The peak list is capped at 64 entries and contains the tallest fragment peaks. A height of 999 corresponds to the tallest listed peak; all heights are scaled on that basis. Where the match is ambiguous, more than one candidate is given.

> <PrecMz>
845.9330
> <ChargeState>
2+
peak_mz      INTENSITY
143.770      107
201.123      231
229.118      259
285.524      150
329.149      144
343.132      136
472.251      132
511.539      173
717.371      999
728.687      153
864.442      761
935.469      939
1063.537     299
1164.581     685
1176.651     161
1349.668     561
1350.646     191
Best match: DIIGQTQAFGPGSMLR 90%
Molecular formula: C73H119N21O23S | Bonds covered: 7 of 15 | Protein: ATPase WRNIP1-like (LOC113493283, A0A7E5VFC6) | Position in protein: 114-129 | Species: Trichoplusia ni | Neutral mass: 1689.851 Da
Peak identities:
a2 201.123
b2 229.118
y7 717.371
y8 864.442
y9 935.469
y10 1063.537
y11 1164.581
y13 1349.668

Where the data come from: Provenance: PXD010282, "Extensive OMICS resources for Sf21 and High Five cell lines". Organisms in this study: Spodoptera frugiperda and Trichoplusia ni. Proteins were proteolysed with trypsin. These are deconvoluted peaks, so an ion of higher charge, the precursor included, can appear at its 1+ m/z.